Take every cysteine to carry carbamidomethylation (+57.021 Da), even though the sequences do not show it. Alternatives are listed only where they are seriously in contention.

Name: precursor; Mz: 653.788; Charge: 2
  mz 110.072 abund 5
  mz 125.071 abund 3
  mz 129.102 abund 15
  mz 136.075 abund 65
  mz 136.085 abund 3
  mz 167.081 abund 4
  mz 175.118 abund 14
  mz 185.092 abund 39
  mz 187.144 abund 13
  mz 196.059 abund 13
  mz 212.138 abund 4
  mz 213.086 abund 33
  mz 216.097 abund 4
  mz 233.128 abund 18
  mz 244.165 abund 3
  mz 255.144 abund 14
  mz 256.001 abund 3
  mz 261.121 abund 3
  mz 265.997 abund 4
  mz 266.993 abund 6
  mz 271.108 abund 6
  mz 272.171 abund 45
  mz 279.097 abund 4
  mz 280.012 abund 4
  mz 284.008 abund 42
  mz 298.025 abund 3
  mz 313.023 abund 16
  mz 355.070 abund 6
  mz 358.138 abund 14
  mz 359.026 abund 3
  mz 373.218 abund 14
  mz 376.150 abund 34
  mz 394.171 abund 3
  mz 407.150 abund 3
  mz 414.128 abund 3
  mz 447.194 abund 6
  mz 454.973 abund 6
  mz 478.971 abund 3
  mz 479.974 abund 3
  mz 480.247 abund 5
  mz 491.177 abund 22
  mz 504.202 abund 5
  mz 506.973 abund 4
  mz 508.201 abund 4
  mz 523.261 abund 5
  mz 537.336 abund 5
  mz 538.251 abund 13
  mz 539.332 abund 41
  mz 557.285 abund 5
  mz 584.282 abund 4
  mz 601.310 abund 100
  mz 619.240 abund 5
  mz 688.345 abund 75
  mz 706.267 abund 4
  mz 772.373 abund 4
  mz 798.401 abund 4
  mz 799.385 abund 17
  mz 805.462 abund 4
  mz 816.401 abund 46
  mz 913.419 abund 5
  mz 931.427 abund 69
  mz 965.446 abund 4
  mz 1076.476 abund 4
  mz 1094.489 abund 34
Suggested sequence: DPYDQSPMTPR [very strong, 99%]
Modifications: none
Calculated monoisotopic mass: 1305.5660 Da
Explained intensity: 69%
Fragment annotation:
175.118 → y1
272.171 → y2
373.218 → y3
601.310 → y5
688.345 → y6
816.401 → y7
931.427 → y8
1094.489 → y9
213.086 → b2
376.150 → b3
491.177 → b4
619.240 → b5
706.267 → b6
255.144 → y2-NH3
584.282 → y5-NH3
913.419 → y8-H2O
1076.476 → y9-H2O
358.138 → b3-H2O
185.092 → a2
216.097 → QS internal
233.128 → PY-CO internal
261.121 → PY internal
279.097 → YD internal
136.075 → immonium Y

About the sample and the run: Sampled organism(s): Homo sapiens. Peptides were generated by digestion with trypsin. The peptide ions were fragmented by HCD.